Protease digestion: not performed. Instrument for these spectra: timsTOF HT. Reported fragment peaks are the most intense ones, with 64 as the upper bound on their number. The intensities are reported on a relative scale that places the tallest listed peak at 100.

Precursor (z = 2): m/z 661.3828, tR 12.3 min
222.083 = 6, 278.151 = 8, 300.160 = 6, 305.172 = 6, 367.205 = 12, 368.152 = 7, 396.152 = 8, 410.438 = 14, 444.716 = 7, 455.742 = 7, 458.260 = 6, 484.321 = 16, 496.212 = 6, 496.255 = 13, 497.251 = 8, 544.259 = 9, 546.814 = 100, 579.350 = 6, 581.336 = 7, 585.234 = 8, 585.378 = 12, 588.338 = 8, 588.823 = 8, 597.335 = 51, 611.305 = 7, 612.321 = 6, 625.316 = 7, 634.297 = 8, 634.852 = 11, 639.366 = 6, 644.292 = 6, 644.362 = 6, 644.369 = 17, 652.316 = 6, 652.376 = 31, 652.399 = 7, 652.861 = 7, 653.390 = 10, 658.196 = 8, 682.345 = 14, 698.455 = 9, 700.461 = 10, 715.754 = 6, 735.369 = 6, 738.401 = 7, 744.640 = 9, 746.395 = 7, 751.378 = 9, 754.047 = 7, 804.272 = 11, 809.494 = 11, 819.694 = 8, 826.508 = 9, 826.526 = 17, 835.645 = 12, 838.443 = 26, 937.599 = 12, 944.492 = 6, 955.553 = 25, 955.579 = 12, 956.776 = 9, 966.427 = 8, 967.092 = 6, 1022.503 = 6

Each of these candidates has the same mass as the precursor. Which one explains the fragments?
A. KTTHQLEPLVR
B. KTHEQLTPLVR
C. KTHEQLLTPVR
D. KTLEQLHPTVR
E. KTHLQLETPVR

Pick B, KTHEQLTPLVR. The number of matched b and y ions is 4 for A, 10 for B, 8 for C, 3 for D and 4 for E.

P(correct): 99%
What each peak is: 367.205 = b3; 484.321 = y4; 496.212 = internal-THEQ; 496.255 = b4; 546.814 = y9++; 585.378 = y5; 588.338 = y10-H2O++; 588.823 = y10-NH3++; 597.335 = y10++; 652.376 = p-H2O++; 652.861 = p-NH3++; 698.455 = y6; 809.494 = y7-NH3; 826.508 = y7; 838.443 = b7; 955.553 = y8